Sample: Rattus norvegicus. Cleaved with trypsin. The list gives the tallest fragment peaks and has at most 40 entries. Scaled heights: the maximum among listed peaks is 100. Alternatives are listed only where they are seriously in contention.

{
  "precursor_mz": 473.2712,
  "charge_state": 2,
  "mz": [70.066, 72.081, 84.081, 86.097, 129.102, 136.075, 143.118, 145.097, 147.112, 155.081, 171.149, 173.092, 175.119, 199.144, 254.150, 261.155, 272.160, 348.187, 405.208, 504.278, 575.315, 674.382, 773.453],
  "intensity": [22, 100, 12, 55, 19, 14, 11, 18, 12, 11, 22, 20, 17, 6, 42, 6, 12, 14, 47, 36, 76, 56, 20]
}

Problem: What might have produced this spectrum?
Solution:
* ATVVAVGSGGK (99%)

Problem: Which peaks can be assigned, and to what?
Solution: 72.081 [immonium V], 84.081 [immonium K-17], 129.102 [y1-18], 145.097 [a2], 147.112 [y1], 155.081 [b2-18], 171.149 [VV-28 internal], 173.092 [b2], 199.144 [VV internal], 254.150 [b3-18], 261.155 [y3], 272.160 [b3], 348.187 [y4], 405.208 [y5], 504.278 [y6], 575.315 [y7], 674.382 [y8], 773.453 [y9]

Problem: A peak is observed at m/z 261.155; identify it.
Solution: Peak m/z 261.155 -> y3: the last 3 residues (GGK), charge 1+.

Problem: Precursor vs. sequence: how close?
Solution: The mass error is -1.3 ppm, as the calculated m/z is 473.2718.